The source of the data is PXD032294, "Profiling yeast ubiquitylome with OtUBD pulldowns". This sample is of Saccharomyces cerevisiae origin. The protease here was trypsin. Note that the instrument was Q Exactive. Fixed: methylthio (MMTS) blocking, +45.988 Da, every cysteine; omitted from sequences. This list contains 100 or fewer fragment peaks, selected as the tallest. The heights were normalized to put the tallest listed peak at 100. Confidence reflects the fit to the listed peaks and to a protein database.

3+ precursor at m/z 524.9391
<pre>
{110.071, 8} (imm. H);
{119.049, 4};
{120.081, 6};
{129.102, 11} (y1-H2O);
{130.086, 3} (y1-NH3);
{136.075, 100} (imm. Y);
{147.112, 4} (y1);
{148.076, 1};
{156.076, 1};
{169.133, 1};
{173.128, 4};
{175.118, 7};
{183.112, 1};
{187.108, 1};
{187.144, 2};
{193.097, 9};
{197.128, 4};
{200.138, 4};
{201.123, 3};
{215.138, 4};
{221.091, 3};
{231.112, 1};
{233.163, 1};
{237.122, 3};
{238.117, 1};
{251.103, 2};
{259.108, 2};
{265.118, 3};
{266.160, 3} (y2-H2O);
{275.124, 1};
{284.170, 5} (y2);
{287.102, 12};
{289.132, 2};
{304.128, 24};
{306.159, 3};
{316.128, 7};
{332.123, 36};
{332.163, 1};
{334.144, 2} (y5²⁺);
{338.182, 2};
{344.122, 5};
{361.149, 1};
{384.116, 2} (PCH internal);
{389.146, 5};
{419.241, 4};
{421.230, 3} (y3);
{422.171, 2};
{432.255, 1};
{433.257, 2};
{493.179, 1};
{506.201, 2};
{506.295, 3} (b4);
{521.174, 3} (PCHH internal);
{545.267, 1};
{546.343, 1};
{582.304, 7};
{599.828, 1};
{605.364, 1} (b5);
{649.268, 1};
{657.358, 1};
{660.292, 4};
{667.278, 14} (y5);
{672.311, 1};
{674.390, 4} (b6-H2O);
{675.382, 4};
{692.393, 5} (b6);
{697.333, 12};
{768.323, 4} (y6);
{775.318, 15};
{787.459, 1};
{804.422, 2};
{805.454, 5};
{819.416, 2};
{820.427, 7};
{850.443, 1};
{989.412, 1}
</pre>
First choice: KLTYVSLTPCHHK (0.99)
Chemical formula: C70H113N19O18S2 | Calculated mass: 1571.7952 Da | Error: +0.1 ppm | Species: Saccharomyces cerevisiae | Precursor neutral mass: 1571.795 Da